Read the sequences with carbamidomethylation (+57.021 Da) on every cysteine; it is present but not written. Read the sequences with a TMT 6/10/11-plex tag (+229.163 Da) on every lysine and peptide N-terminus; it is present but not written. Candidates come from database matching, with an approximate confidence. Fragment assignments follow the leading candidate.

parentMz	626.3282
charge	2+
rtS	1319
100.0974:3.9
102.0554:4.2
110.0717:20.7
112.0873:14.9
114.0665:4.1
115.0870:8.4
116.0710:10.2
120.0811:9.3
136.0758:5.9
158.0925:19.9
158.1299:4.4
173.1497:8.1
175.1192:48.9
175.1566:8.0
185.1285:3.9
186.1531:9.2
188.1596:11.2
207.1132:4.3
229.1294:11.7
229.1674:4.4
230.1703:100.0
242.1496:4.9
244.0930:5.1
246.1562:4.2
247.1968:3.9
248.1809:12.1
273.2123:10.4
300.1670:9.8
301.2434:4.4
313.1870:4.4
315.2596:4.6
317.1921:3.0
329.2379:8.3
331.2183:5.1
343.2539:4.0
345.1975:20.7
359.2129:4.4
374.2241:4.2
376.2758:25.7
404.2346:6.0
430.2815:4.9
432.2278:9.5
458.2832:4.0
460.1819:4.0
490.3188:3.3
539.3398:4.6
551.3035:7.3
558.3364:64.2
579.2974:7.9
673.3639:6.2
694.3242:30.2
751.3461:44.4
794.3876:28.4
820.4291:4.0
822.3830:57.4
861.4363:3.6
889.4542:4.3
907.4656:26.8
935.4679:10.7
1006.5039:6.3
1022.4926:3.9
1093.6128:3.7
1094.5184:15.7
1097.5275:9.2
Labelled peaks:
imm R-17: 112.0873
imm F: 120.0811
y_1-17: 158.0925
y_1: 175.1192
internal AI: 185.1285
y_2-17: 229.1294
whole tag: 230.1703
internal GAI: 242.1496
internal DGA: 244.0930
y_2: 246.1562
y_3-17: 300.1670
internal GAIA: 313.1870
y_3: 317.1921
b_1: 345.1975
a_2: 404.2346
y_4: 430.2815
b_2: 432.2278
a_3: 551.3035
y_6: 558.3364
b_3: 579.2974
y_7: 673.3639
b_4: 694.3242
b_5: 751.3461
a_6: 794.3876
y_8: 820.4291
b_6: 822.3830
y_9-18: 889.4542
y_9: 907.4656
b_7: 935.4679
b_8: 1006.5039
Best candidate: DSFDGAIAAR (confidence 99%)
Precursor mass error: -3.2 ppm | Intensity explained: 70% | From protein: Nucleolin (ncl, F1R6L6) | Residues whose order the peaks leave open: none

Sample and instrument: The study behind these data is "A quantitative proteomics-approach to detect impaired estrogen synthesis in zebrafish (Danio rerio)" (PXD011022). Sampled organism(s): Danio rerio. Experimental condition: material: testis; time: 21 days exposure. Peptides were produced with trypsin as the protease. MS instrument: Q Exactive.